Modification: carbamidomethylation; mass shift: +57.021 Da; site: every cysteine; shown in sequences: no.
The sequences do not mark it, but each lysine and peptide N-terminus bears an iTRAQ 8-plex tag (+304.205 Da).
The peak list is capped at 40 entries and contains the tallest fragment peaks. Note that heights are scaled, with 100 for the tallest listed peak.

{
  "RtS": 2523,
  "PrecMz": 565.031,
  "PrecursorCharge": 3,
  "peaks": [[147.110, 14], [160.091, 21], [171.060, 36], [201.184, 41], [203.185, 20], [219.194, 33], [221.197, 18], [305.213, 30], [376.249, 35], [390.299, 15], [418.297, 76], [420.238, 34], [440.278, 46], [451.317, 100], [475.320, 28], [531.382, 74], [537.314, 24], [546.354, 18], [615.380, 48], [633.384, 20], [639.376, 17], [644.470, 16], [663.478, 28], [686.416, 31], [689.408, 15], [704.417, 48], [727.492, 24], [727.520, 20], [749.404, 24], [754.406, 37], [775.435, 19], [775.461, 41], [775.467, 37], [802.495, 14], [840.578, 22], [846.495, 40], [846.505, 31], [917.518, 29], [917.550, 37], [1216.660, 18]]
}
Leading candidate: AVASAAAALVLK
Estimated confidence: 0.99
Modified residues: only the fixed ones
Theoretical neutral mass: 1692.0759 Da
Bonds covered: 8 of 11
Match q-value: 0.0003
Source protein: Talin-1 (Tln1, P26039)
Protein positions: 674-685
Stretches of unproven order: A8-L11
Ions assigned: 305.21 cleaved tag | 376.25 b1+ | 451.32 y1+ | 475.32 b2+ | 546.35 b3+ | 615.38 b4-H2O+ | 633.38 b4+ | 686.42 b5-H2O+ | 704.42 b5+ | 775.46 b6+ | 846.50 b7+

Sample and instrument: Biological source: Mus musculus. Conditions of this sample: material: cultured fibroblast cells; time: 24 h treatment; medium: DMEM with 10% fetal bovine serum; mixed in run: normal NIH-3T3 and Ras-transformed NIH-3T3 cells treated with vehicle (DMSO), geldanamycin, PU-H71 or pochoxime A. Protease used: trypsin. These spectra were measured on TripleTOF 5600.